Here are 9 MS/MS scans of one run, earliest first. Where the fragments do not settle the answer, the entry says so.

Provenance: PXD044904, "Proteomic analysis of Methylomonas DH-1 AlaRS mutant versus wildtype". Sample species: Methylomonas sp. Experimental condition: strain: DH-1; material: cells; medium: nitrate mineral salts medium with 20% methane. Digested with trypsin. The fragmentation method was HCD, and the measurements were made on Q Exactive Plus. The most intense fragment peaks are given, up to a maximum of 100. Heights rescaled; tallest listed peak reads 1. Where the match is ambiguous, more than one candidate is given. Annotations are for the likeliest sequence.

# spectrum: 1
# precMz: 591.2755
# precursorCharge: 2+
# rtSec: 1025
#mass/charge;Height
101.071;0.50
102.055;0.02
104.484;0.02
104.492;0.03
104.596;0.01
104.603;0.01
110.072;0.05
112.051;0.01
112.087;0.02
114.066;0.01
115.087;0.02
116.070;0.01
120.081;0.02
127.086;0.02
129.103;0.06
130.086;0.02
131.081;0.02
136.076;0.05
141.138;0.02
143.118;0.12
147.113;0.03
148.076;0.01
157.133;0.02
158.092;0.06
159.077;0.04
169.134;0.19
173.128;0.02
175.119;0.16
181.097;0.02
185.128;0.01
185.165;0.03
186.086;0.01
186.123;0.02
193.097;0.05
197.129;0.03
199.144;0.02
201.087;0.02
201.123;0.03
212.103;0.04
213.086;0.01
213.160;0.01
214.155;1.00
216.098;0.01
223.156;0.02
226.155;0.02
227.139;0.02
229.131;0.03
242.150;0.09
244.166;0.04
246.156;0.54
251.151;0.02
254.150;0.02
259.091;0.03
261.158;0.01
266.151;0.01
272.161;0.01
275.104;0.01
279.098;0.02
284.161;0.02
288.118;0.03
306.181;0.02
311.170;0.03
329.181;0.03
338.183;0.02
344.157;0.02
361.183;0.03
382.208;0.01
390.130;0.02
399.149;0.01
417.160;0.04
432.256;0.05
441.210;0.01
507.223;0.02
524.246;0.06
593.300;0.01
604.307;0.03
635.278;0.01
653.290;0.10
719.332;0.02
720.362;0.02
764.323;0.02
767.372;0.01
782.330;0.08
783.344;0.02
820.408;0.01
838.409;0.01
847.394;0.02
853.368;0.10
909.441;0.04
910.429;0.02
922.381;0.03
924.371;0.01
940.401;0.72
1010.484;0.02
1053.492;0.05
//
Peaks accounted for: 175.12 (y(1)), 246.16 (y(2)), 361.18 (y(3)), 524.25 (y(4)), 653.29 (y(5)), 782.33 (y(6)), 853.37 (y(7)), 940.40 (y(8)), 1053.49 (y(9)), 242.15 (b(2)), 329.18 (b(3)), 158.09 (y(1)-NH3), 229.13 (y(2)-NH3), 344.16 (y(3)-NH3), 507.22 (y(4)-NH3), 635.28 (y(5)-H2O), 764.32 (y(6)-H2O), 311.17 (b(3)-H2O), 382.21 (b(4)-H2O), 101.07 (a(1)), 214.16 (a(2)), 131.08 (SA-CO internal), 159.08 (SA internal), 173.13 (IS-CO internal), 201.09 (AE internal), 201.12 (IS internal), 254.15 (ISA-H2O internal), 259.09 (EE internal), 272.16 (ISA internal), 279.10 (YD internal), 288.12 (SAE internal), 417.16 (SAEE internal), 102.06 (imm. E), 112.09 (imm. R-NH3), 136.08 (imm. Y)
Best candidate: [Carbamidomethyl]-AISAEEYDAR, probability 0.90
Monoisotopic mass: 1180.5360 Da; Stretches of unproven order: none

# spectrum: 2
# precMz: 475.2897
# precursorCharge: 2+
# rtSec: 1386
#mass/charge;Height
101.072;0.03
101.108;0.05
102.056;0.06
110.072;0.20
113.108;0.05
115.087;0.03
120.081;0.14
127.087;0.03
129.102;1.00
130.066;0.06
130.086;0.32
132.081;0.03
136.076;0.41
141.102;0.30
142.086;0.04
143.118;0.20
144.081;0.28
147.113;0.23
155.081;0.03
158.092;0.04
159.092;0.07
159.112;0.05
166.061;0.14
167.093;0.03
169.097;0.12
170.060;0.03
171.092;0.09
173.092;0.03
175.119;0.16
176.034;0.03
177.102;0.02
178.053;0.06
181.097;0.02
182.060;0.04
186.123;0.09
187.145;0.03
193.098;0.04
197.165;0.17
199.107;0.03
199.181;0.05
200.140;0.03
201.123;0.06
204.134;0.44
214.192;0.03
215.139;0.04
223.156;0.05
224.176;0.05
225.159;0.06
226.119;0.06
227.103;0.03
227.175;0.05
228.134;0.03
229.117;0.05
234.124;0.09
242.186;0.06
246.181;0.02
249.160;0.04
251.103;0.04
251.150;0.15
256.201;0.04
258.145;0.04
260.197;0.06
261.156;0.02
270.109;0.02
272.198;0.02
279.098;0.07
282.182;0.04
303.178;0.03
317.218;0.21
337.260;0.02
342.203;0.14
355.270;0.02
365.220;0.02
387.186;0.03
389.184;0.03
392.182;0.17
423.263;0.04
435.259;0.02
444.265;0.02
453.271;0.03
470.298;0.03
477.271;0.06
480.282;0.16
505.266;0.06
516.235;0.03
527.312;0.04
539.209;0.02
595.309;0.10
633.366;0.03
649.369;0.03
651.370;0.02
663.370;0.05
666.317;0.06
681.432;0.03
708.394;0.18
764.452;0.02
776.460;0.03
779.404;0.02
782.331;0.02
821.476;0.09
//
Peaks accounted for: none
Best candidate: unidentified

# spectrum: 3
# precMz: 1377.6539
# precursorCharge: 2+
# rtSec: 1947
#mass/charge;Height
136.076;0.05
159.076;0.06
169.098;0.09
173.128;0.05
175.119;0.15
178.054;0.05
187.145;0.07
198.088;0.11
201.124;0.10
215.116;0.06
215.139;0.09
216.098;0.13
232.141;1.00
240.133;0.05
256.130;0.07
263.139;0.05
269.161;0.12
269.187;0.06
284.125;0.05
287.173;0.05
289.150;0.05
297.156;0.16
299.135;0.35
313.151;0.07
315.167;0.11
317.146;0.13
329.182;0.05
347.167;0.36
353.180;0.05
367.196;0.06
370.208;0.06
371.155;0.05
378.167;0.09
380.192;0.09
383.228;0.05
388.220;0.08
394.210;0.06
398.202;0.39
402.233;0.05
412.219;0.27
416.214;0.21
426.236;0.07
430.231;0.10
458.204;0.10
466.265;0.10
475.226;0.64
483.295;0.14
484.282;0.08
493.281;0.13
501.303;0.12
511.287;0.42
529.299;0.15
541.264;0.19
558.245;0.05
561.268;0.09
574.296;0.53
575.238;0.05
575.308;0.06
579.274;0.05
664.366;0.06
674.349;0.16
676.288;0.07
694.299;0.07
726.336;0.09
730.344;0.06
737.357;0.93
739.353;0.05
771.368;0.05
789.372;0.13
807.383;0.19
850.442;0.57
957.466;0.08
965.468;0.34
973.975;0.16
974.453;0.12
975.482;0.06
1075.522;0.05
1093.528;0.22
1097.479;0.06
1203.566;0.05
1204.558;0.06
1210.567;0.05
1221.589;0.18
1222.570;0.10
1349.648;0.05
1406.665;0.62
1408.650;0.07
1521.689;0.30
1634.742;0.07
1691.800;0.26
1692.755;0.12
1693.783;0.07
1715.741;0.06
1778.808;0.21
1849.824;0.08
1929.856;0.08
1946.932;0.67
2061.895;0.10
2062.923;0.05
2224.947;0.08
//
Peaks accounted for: 175.12 (y(1)), 232.14 (y(2)), 347.17 (y(3)), 475.23 (y(4)), 574.30 (y(5)), 737.36 (y(6)), 850.44 (y(7)), 965.47 (y(8)), 1093.53 (y(9)), 1221.59 (y(10)), 1349.65 (y(11)), 1406.67 (y(12)), 1521.69 (y(13)), 1691.80 (y(15)), 1946.93 (y(18)), 973.98 (y(18)^2), 215.14 (b(2)), 329.18 (b(4)), 430.23 (b(5)), 529.30 (b(6)), 807.38 (b(8)), 975.48 (b(10)), 215.12 (y(2)-NH3), 458.20 (y(4)-NH3), 1075.52 (y(9)-H2O), 1203.57 (y(10)-H2O), 1204.56 (y(10)-NH3), 412.22 (b(5)-H2O), 511.29 (b(6)-H2O), 674.35 (b(7)-H2O), 789.37 (b(8)-H2O), 957.47 (b(10)-H2O), 187.15 (a(2)), 402.23 (a(5)), 501.30 (a(6)), 159.08 (TG internal), 169.10 (PA internal), 173.13 (TV-CO internal), 198.09 (TGG-H2O internal), 201.12 (TV internal), 216.10 (TGG internal), 256.13 (PAS internal), 263.14 (VY internal), 284.13 (DPA internal), 313.15 (PASG internal), 315.17 (GGTV internal), 317.15 (TGGT internal), 371.16 (DPAS internal), 378.17 (VYD internal), 426.24 (PASGI internal), 541.26 (PASGID internal), 136.08 (imm. Y)
Best candidate: LTGGTVYDPASGIDGQQQDIYVQDGR isolated at M+1, probability 0.99
Monoisotopic mass: 2752.2940 Da; Stretches of unproven order: L1-T2, Y7-D8, P9-A10, G12-I13

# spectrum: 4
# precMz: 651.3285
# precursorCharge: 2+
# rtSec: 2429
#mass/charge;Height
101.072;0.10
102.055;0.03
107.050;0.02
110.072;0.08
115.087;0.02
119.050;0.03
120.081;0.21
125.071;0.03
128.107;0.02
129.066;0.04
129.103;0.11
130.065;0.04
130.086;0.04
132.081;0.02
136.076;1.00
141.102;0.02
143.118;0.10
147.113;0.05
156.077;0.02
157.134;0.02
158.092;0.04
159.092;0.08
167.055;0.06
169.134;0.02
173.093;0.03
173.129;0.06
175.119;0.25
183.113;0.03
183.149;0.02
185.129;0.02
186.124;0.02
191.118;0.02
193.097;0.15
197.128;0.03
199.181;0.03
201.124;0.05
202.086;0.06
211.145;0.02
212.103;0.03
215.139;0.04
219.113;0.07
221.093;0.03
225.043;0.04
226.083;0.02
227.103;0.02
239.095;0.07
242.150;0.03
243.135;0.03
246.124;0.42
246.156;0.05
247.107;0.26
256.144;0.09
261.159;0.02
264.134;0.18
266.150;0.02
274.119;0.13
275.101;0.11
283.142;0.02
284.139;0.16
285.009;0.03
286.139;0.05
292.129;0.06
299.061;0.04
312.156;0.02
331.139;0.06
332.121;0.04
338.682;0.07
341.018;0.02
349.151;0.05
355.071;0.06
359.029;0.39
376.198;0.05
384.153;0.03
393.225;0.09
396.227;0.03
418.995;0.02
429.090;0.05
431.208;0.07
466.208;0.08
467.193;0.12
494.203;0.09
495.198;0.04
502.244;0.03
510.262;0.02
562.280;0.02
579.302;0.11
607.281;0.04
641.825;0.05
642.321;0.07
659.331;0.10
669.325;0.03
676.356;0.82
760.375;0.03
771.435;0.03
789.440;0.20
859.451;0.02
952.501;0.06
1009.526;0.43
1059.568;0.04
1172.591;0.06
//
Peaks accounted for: 175.12 (y(1)), 246.16 (y(2)), 393.23 (y(3)), 579.30 (y(4)), 676.36 (y(5)), 338.68 (y(5)^2), 789.44 (y(6)), 952.50 (y(7)), 1009.53 (y(8)), 1172.59 (y(9)), 292.13 (b(2)), 349.15 (b(3)), 158.09 (y(1)-NH3), 376.20 (y(3)-NH3), 562.28 (y(4)-NH3), 659.33 (y(5)-NH3), 274.12 (b(2)-H2O), 275.10 (b(2)-NH3), 331.14 (b(3)-H2O), 332.12 (b(3)-NH3), 494.20 (b(4)-H2O), 607.28 (b(5)-H2O), 101.07 (a(1)), 264.13 (a(2)), 641.83 (p-H2O^2), 183.15 (LP-CO internal), 191.12 (FA-CO internal), 193.10 (YG-CO internal), 211.15 (LP internal), 219.11 (FA internal), 221.09 (YG internal), 256.14 (PW-CO internal), 284.14 (PW internal), 384.15 (YGY internal), 431.21 (PWF internal), 502.24 (PWFA internal), 120.08 (imm. F), 136.08 (imm. Y), 159.09 (imm. W), 642.32 (p-H2O^2 13C)
Best candidate: QYGYLPWFAR isolated at M+1, probability 0.99
Monoisotopic mass: 1299.6400 Da; Stretches of unproven order: none

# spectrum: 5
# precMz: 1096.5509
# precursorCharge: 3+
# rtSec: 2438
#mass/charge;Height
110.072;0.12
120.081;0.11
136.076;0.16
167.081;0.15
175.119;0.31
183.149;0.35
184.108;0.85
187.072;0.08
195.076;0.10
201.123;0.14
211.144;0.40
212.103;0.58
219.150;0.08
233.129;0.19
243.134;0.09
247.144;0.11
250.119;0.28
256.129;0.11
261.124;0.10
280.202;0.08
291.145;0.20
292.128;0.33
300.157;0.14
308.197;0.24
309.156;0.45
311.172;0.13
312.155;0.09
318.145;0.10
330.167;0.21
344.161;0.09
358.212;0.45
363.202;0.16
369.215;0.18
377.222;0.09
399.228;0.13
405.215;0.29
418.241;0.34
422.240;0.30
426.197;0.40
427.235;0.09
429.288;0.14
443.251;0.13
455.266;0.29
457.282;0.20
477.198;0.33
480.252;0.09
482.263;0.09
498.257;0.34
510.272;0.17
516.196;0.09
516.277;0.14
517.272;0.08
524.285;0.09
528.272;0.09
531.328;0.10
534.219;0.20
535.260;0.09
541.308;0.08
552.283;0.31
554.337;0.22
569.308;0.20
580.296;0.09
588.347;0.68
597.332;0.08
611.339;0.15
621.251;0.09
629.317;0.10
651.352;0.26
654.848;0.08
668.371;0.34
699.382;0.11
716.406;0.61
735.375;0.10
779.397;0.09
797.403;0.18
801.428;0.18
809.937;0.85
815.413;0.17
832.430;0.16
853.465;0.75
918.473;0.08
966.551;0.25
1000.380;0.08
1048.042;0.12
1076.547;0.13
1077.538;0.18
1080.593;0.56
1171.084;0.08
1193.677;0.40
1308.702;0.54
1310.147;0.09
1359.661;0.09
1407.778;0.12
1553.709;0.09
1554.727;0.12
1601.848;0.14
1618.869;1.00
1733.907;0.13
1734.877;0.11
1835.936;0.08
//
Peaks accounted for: 175.12 (y(1)), 418.24 (y(4)), 531.33 (y(5)), 588.35 (y(6)), 716.41 (y(7)), 853.47 (y(8)), 427.24 (y(8)^2), 966.55 (y(9)), 1080.59 (y(10)), 1193.68 (y(11)), 1308.70 (y(12)), 1407.78 (y(13)), 1618.87 (y(15)), 809.94 (y(15)^2), 1733.91 (y(16)), 1048.04 (y(19)^2), 1076.55 (y(20)^2), 212.10 (b(2)), 309.16 (b(3)), 422.24 (b(4)), 569.31 (b(5)), 668.37 (b(6)), 699.38 (y(7)-NH3), 1601.85 (y(15)-NH3), 801.43 (y(15)-NH3^2), 195.08 (b(2)-NH3), 291.15 (b(3)-H2O), 292.13 (b(3)-NH3), 405.22 (b(4)-NH3), 552.28 (b(5)-NH3), 651.35 (b(6)-NH3), 184.11 (a(2)), 183.15 (PI-CO internal), 211.14 (PI internal), 219.15 (FV-CO internal), 233.13 (PY-CO internal), 247.14 (FV internal), 261.12 (PY internal), 308.20 (PPI internal), 311.17 (PNV internal), 318.15 (GPY internal), 358.21 (PIF internal), 426.20 (DPNV internal), 455.27 (PPIF internal), 457.28 (PIFV internal), 477.20 (PYTD internal), 554.34 (PPIFV internal), 735.38 (PIFVYD internal), 110.07 (imm. H), 120.08 (imm. F), 136.08 (imm. Y)
Best candidate: NPPIFVYDTSGPYTDPNVDINLHQGLGSVR isolated at M+2, probability 0.99
Monoisotopic mass: 3284.6102 Da; Stretches of unproven order: N1-P2, Y7-S10, P12-T14, P16-N17, G27-V29

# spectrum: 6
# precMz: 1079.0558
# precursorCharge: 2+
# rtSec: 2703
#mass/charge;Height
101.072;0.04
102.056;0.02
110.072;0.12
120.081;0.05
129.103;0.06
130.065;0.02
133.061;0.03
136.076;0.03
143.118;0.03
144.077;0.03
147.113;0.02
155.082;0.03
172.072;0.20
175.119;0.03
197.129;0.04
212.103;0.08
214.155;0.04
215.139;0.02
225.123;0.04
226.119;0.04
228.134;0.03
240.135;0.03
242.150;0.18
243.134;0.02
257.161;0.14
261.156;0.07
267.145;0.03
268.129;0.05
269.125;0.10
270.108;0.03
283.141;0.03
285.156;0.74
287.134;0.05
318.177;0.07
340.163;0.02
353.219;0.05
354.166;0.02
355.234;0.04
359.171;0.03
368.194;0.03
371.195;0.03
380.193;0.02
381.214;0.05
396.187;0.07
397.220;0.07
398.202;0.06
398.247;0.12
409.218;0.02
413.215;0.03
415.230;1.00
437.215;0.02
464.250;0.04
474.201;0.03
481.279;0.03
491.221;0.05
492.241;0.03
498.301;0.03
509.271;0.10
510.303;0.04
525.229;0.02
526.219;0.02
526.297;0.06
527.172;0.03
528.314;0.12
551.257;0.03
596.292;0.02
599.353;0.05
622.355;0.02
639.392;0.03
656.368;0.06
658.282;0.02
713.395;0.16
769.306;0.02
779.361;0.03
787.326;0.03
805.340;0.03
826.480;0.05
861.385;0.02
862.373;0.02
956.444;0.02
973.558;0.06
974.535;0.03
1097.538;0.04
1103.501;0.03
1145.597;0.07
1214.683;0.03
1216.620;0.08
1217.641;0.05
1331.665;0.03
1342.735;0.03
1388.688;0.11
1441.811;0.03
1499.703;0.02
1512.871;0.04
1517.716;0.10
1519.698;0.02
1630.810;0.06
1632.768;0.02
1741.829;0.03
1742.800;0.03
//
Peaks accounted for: 147.11 (y(1)), 261.16 (y(2)), 318.18 (y(3)), 415.23 (y(4)), 528.31 (y(5)), 599.35 (y(6)), 656.37 (y(7)), 713.40 (y(8)), 826.48 (y(9)), 973.56 (y(10)), 1145.60 (y(12)), 1216.62 (y(13)), 1331.67 (y(14)), 1388.69 (y(15)), 1517.72 (y(16)), 1630.81 (y(17)), 172.07 (b(2)), 285.16 (b(3)), 526.30 (b(5)), 639.39 (b(6)), 129.10 (y(1)-H2O), 397.22 (y(4)-H2O), 398.20 (y(4)-NH3), 1499.70 (y(16)-H2O), 1741.83 (y(18)-NH3), 267.15 (b(3)-H2O), 268.13 (b(3)-NH3), 381.21 (b(4)-NH3), 509.27 (b(5)-NH3), 622.36 (b(6)-NH3), 144.08 (a(2)), 257.16 (a(3)), 498.30 (a(5)), 155.08 (PG internal), 214.16 (IQ-CO internal), 215.14 (IE-CO internal), 225.12 (IE-H2O internal), 228.13 (LGG internal), 242.15 (IQ internal), 243.13 (IE internal), 269.13 (PGN internal), 355.23 (LIQ internal), 371.20 (QIE internal), 101.07 (imm. Q), 102.06 (imm. E), 120.08 (imm. F)
Best candidate: NGLIQIEGDAGDFLGGALPGNK isolated at M+1, probability 0.95
Monoisotopic mass: 2155.0909 Da; Stretches of unproven order: N1-G2, I4-Q5, G11-D12

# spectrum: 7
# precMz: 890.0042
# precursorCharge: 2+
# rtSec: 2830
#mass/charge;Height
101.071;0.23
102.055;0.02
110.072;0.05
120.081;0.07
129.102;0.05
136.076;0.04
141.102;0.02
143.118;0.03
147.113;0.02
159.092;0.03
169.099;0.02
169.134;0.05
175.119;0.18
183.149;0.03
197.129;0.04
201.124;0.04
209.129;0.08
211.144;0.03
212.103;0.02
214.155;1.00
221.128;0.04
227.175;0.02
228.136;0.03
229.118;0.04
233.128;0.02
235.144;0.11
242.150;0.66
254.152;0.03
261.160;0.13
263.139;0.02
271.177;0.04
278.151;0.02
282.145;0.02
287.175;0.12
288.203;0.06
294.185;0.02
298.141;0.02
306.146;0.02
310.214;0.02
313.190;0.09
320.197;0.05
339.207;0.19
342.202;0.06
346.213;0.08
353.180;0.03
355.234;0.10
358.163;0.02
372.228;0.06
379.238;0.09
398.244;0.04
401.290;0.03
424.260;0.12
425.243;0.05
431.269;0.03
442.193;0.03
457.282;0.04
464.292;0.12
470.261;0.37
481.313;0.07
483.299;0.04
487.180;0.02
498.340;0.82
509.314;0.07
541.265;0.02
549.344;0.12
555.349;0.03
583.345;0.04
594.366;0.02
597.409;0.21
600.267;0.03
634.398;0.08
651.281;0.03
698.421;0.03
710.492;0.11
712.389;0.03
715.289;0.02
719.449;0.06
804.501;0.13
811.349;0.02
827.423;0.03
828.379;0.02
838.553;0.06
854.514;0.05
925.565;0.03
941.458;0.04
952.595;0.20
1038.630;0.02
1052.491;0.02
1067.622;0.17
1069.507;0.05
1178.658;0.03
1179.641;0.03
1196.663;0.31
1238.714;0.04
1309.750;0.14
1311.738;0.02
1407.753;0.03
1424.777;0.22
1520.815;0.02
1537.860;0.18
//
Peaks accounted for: 175.12 (y(1)), 288.20 (y(2)), 401.29 (y(3)), 498.34 (y(4)), 597.41 (y(5)), 710.49 (y(6)), 838.55 (y(7)), 952.60 (y(8)), 1067.62 (y(9)), 1196.66 (y(10)), 1309.75 (y(11)), 1424.78 (y(12)), 1537.86 (y(13)), 242.15 (b(2)), 355.23 (b(3)), 470.26 (b(4)), 583.35 (b(5)), 712.39 (b(6)), 827.42 (b(7)), 941.46 (b(8)), 1069.51 (b(9)), 271.18 (y(2)-NH3), 481.31 (y(4)-NH3), 1178.66 (y(10)-H2O), 1179.64 (y(10)-NH3), 1407.75 (y(12)-NH3), 1052.49 (b(9)-NH3), 101.07 (a(1)), 214.16 (a(2)), 555.35 (a(5)), 169.13 (VP-CO internal), 183.15 (PI-CO internal), 197.13 (VP internal), 201.12 (LD-CO internal), 211.14 (PI internal), 227.18 (LL internal), 229.12 (LD internal), 310.21 (IVP internal), 342.20 (LLD internal), 358.16 (DIE internal), 487.18 (EDNQ internal), 102.06 (imm. E)
Best candidate: [Carbamidomethyl]-ALLDIEDNQIVPIIR, probability 0.70

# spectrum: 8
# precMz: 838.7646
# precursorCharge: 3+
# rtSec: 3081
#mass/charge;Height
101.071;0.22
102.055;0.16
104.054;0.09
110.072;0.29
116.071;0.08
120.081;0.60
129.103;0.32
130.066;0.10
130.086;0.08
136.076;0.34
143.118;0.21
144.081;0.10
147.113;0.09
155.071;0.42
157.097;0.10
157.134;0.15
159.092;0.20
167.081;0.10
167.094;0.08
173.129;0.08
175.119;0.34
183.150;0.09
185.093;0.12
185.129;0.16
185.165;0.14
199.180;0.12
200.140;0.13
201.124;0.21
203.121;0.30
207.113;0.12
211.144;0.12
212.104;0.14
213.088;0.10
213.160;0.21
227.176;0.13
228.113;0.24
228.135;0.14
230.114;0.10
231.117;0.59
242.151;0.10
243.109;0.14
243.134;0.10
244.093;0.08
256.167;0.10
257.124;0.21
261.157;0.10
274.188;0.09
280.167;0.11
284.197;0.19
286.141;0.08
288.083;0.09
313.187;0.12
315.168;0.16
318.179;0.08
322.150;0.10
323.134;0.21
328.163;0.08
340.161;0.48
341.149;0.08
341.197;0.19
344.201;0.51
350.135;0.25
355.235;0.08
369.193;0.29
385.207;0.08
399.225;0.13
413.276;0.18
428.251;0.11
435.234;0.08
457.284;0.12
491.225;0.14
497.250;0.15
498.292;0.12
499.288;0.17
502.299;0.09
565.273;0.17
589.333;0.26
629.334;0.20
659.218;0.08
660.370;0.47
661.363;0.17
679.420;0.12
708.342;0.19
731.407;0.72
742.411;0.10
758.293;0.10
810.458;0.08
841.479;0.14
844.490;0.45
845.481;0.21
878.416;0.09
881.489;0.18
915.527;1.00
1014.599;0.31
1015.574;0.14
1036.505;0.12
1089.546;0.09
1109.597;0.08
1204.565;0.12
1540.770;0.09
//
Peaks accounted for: 175.12 (y(1)), 274.19 (y(2)), 502.30 (y(4)), 589.33 (y(5)), 660.37 (y(6)), 731.41 (y(7)), 844.49 (y(8)), 915.53 (y(9)), 1014.60 (y(10)), 231.12 (b(2)), 344.20 (b(3)), 457.28 (b(4)), 629.33 (b(6)), 742.41 (b(7)), 841.48 (b(8)), 499.29 (y(10)-NH3^2), 203.12 (a(2)), 212.10 (AAS-H2O internal), 230.11 (AAS internal), 256.17 (ALA internal), 284.20 (LIG internal), 286.14 (IGD internal), 288.08 (GDD internal), 355.24 (VALA internal), 385.21 (GDIV internal), 399.23 (LIGD internal), 101.07 (imm. Q), 102.06 (imm. E), 104.05 (imm. M)
Best candidate: MVLIGDIVGDDEN[Deamidated]QVALAASEVVR, probability 0.70 or MVLIGDIVGDDENQ[Deamidated]VALAASEVVR, probability 0.15 or MVLIGDIVGDDENQVALAASEVVR isolated at M+1, probability 0.05
The extra dalton could be deamidation or an isotope peak.

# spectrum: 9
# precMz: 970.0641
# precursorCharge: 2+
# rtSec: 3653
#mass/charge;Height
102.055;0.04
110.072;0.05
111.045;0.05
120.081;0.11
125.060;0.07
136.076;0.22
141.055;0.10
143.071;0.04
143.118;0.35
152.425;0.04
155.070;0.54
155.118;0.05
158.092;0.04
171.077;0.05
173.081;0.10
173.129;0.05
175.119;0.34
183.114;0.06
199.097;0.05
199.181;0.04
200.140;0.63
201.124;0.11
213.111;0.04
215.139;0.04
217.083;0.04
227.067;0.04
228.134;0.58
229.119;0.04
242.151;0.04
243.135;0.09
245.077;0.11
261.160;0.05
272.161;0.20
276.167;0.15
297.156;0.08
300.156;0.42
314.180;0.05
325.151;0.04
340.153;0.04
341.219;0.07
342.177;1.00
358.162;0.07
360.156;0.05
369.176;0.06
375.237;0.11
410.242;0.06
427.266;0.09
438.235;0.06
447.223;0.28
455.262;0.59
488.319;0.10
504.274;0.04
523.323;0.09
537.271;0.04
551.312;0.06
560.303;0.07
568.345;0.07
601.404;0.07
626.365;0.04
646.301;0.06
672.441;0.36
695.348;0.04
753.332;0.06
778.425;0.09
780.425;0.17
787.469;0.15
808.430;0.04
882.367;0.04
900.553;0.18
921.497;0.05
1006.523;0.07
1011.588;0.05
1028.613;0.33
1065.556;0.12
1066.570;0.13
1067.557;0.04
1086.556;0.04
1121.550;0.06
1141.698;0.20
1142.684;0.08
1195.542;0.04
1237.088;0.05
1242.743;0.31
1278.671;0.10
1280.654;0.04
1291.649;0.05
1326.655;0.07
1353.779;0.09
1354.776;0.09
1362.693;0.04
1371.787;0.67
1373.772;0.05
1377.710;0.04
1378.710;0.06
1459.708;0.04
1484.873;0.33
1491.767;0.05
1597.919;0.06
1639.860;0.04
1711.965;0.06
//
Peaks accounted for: 175.12 (y(1)), 276.17 (y(2)), 375.24 (y(3)), 488.32 (y(4)), 601.40 (y(5)), 672.44 (y(6)), 787.47 (y(7)), 900.55 (y(8)), 1028.61 (y(9)), 1141.70 (y(10)), 1242.74 (y(11)), 1371.79 (y(12)), 1484.87 (y(13)), 228.13 (b(2)), 342.18 (b(3)), 455.26 (b(4)), 568.35 (b(5)), 158.09 (y(1)-NH3), 1011.59 (y(9)-NH3), 1353.78 (y(12)-H2O), 325.15 (b(3)-NH3), 438.24 (b(4)-NH3), 780.43 (b(7)-H2O), 200.14 (a(2)), 314.18 (a(3)), 427.27 (a(4)), 173.13 (VT-CO internal), 183.11 (VT-H2O internal), 201.12 (VT internal), 215.14 (TL internal), 229.12 (LD internal), 242.15 (LQ internal), 243.14 (IE internal), 300.16 (LDA internal), 341.22 (LNL internal), 102.06 (imm. E), 1354.78 (y(12)-H2O 13C)
Best candidate: [Carbamidomethyl]-GLNLIETLQLDALLVTR, probability 0.70